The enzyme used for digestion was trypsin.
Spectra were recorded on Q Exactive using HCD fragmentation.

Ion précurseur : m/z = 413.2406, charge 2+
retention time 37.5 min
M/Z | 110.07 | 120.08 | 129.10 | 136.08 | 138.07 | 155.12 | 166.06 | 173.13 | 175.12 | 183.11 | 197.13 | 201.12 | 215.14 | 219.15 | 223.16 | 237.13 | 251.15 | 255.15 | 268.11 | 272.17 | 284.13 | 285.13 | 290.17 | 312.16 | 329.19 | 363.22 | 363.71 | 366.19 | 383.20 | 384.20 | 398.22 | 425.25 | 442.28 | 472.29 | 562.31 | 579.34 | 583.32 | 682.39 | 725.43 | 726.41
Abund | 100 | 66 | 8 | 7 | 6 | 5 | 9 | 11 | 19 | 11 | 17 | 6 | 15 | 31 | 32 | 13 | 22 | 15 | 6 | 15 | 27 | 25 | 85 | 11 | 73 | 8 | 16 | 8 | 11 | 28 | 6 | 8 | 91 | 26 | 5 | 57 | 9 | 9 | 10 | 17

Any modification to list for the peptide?
The answer is no.

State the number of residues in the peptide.
A total of 7 residues.

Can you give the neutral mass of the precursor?
(m/z − 1.00728) × 2 = 824.467 Da.

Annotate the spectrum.
110.07 imm. H, 120.08 imm. F, 175.12 y1, 219.15 a2, 223.16 HI-28 internal, 251.15 HI internal, 255.15 y2-17, 272.17 y2, 285.13 FH internal, 290.17 y5^2+, 312.16 y3-17, 329.19 y3, 363.71 y6^2+, 366.19 b3-18, 384.20 b3, 398.22 FHI internal, 425.25 y4-17, 442.28 y4, 562.31 y5-17, 579.34 y5, 726.41 y6

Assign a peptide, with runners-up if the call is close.
- VFHIGPR (very high)

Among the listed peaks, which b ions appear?
b3.

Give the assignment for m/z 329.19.
The annotation at m/z 329.19 is y3, which stands for the last 3 residues (GPR), charge 1+.

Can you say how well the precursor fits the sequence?
Against the calculated m/z of 413.2401, the error is +1.1 ppm.